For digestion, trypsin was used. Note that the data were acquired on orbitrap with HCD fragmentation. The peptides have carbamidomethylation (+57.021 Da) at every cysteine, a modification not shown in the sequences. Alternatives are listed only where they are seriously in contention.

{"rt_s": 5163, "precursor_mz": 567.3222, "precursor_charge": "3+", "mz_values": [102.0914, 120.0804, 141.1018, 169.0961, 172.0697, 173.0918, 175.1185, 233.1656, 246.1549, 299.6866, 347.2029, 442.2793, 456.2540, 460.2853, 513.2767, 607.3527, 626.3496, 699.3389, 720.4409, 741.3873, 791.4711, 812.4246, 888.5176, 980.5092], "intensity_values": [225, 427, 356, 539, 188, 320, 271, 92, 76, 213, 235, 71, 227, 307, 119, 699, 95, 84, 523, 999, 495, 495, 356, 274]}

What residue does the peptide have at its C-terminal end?
R, arginine.

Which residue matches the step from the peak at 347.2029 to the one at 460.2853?
The two peaks differ by 113.0824; this matches leucine or isoleucine (L/I), residue mass 113.0841.

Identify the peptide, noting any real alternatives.
LRADGIDAPALFLTAR [0.99]

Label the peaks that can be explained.
b7 (741.3873) | y5 (607.3527) | AP internal (169.0961) | y6 (720.4409) | b8 (812.4246) | y7 (791.4711) | Imm-F (120.0804) | AP-CO internal (141.1018) | y8 (888.5176) | TA internal (173.0918) | y4 (460.2853) | b10 (980.5092) | y1 (175.1185) | y3 (347.2029) | b4 (456.2540) | b5 (513.2767) | b6 (626.3496) | y2 (246.1549) | y4-H2O (442.2793)

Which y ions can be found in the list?
y1, y2, y3, y4, y5, y6, y7 and y8.

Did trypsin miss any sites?
The sequence shows 1: after R2.

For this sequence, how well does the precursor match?
We calculate m/z 567.3212, so the error is +1.8 ppm.

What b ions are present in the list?
b4, b5, b6, b7, b8 and b10.